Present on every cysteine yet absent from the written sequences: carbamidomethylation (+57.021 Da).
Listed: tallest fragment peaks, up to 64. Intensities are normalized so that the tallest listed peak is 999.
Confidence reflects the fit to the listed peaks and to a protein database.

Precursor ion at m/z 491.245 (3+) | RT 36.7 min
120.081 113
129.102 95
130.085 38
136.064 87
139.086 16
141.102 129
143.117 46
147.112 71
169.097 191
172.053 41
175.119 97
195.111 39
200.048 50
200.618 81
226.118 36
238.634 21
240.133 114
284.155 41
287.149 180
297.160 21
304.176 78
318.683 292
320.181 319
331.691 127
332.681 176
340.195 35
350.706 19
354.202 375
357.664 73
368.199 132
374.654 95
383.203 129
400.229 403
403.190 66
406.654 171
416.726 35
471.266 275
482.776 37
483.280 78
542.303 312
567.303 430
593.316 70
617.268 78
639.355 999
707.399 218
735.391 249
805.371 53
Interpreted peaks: 175.12 -> y1; 400.23 -> y4; 200.62 -> y4 2+; 471.27 -> y5; 542.30 -> y6; 639.36 -> y7; 320.18 -> y7 2+; 304.18 -> b2; 383.20 -> y4-NH3; 287.15 -> b2-NH3; 567.30 -> b5-H3PO4; 284.16 -> b5-H3PO4 2+; 332.68 -> b6-H3PO4 2+; 735.39 -> b7-H3PO4; 368.20 -> b7-H3PO4 2+; 416.73 -> b8-H3PO4 2+; 141.10 -> internal-PA-CO; 169.10 -> internal-PA; 195.11 -> internal-PP; 226.12 -> internal-APG; 240.13 -> internal-APA; 120.08 -> imm(F)
First choice: FRPPS(ph)PAPAAPGAR
ID confidence: almost certain, 99%
Close rivals: none close
Modifications: phosphorylation on S5 | Bond coverage: 6 of 13 | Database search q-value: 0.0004 | Protein: Threonylcarbamoyl-AMP synthase (YRDC, Q86U90) | Measured neutral mass: 1470.713 Da | Cleavage: one end was not made by the enzyme | Order not fixed by the main ion series: F1-R2, P3-A7, P11-A13

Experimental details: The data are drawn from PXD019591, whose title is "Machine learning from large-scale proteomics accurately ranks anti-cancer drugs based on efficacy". Origin (species): Homo sapiens. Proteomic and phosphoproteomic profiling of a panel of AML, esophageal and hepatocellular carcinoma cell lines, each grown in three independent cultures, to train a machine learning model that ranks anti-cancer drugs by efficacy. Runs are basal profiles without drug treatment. Sample details: material: cancer cell line. Digestion protease: trypsin. Instrument for these spectra: Q Exactive Plus.